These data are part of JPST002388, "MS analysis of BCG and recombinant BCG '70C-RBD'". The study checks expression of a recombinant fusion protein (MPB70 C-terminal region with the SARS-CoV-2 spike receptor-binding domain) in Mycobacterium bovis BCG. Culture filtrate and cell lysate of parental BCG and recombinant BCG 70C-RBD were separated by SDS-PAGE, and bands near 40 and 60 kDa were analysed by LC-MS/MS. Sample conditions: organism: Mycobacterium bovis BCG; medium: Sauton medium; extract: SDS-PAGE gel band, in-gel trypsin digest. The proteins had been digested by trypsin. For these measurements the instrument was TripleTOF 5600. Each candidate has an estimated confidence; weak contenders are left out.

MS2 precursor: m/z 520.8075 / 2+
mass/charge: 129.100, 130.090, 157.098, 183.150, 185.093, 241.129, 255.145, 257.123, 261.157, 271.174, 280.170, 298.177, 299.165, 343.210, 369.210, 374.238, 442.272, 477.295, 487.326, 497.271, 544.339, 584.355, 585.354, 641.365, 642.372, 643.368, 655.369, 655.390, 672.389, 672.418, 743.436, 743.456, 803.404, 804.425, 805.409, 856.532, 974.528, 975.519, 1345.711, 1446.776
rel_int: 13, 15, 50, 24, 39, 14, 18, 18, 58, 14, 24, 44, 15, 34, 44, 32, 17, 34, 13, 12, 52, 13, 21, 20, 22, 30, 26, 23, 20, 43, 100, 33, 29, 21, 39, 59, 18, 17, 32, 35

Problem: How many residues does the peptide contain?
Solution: Number of residues: 11.

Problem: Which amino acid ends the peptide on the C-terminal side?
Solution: Lysine, i.e. K.

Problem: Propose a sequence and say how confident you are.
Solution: {"SPLAQGLLGGK": "99%"}

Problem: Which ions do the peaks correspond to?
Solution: 261.157 = y3; 374.238 = y4; 487.326 = y5; 544.339 = y6; 672.418 = y7; 743.436 = y8; 856.532 = y9; 477.295 = y10^2; 185.093 = b2; 298.177 = b3; 369.210 = b4; 497.271 = b5; 129.100 = y1-H2O; 130.090 = y1-NH3; 655.369 = y7-NH3; 280.170 = b3-H2O; 157.098 = a2; 257.123 = internal AQG

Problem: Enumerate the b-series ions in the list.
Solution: b2, b3, b4 and b5.

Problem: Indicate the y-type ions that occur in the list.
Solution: y3, y4, y5, y6, y7, y8, y9 and y10.